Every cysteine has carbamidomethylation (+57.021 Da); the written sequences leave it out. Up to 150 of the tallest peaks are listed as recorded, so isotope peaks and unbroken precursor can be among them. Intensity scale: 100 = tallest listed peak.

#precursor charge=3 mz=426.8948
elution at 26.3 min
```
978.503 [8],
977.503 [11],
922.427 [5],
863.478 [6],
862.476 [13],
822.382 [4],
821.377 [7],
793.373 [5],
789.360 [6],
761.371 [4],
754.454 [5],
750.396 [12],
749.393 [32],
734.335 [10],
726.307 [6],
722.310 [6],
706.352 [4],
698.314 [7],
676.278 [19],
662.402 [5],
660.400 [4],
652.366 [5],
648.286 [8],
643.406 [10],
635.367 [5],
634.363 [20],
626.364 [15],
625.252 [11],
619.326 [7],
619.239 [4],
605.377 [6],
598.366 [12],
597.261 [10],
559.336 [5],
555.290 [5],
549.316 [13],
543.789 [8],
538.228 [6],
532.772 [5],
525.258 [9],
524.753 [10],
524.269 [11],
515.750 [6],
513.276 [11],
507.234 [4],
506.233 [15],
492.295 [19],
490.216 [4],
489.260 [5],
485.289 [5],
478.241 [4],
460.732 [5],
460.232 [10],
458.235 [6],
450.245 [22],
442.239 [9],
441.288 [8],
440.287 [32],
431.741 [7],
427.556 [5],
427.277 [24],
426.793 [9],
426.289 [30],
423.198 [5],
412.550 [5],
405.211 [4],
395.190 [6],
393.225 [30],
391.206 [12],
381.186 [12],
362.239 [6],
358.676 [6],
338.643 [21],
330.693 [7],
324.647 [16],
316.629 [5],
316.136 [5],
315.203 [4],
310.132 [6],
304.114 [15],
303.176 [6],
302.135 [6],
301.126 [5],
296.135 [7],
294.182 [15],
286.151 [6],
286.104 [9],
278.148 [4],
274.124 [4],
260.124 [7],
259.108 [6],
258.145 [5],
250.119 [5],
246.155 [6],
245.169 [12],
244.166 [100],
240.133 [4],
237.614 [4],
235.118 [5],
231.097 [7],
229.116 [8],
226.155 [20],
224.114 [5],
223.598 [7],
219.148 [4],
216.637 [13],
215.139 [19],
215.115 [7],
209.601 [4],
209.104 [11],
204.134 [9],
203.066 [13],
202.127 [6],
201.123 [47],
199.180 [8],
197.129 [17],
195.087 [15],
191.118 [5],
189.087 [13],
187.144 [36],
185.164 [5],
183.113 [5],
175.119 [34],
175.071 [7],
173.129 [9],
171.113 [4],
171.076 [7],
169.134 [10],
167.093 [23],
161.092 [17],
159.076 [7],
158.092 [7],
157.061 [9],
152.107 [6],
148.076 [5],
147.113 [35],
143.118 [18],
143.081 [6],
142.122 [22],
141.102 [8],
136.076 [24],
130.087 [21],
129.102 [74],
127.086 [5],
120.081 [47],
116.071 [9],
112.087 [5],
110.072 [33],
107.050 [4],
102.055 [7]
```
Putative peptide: ITSDLDGHPVPK
How sure: 99%
Modified residues: none
Intensity explained: 34%
Backbone bonds with an ion: 8 of 11
Organism: Equus caballus
Annotated peaks: 147.113 = y1; 244.166 = y2; 440.287 = y4; 634.363 = y6; 749.393 = y7; 862.476 = y8; 431.741 = y8^2+; 977.503 = y9; 489.260 = y9^2+; 532.772 = y10^2+; 215.139 = b2; 129.102 = y1-18; 130.087 = y1-17; 226.155 = y2-18; 197.129 = b2-18; 821.377 = b8-18; 187.144 = a2; 286.104 = TSD-18 internal; 294.182 = PVP internal; 304.114 = TSD internal; 391.206 = GHPV internal; 423.198 = LDGH internal; 110.072 = imm(H); 245.169 = y2 M+1; 441.288 = y4 M+1; 635.367 = y6 M+1; 750.396 = y7 M+1; 822.382 = b8-18 M+1; 863.478 = y8 M+1; 978.503 = y9 M+1

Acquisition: The sample derives from Equus caballus. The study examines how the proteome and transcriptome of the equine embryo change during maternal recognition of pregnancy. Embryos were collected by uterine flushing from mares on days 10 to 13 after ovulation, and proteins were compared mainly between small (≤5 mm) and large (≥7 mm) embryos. The sample: material: embryo (conceptus). The digesting enzyme was trypsin. Fragmentation: HCD; instrument: Q Exactive HF.